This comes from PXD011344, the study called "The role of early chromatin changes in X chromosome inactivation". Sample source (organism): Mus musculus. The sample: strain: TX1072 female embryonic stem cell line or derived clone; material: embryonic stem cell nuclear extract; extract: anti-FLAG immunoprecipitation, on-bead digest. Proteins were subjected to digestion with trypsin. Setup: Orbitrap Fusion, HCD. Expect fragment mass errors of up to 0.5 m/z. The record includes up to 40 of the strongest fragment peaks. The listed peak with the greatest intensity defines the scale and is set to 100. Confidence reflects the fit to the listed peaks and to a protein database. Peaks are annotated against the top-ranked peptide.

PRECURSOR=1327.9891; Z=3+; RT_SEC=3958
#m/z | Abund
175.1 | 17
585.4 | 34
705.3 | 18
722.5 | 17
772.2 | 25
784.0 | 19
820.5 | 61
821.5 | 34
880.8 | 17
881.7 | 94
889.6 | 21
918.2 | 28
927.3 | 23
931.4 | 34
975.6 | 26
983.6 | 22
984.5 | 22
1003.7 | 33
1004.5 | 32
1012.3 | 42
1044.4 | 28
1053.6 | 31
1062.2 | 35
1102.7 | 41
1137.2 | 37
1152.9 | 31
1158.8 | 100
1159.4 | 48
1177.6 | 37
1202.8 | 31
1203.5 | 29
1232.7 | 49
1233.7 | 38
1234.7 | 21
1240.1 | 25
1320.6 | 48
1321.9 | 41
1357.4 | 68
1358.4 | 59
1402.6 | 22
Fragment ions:
585.4,y5
722.5,y6
1320.6,y12
881.7,y17^2
931.4,y18^2
927.3,b18^2
983.6,b19^2
1012.3,b20^2
1159.4,b23^2
1402.6,y28-H2O^2
889.6,b17-H2O^2
918.2,b18-H2O^2
705.3,y6-NH3 or y21-NH3^3
1321.9,prec-H2O^3
Proposed peptides: {"NRGTGFNQNNGTGSENFGLGVVPVSASPSSVEVHPVLEK": "90%"}
Explained intensity: 34%; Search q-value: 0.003; Protein match: YTH domain-containing family protein 3 (Ythdf3, Q8BYK6); Order not fixed by the main ion series: N1-G18, V24-S27, P28-V33, P35-K39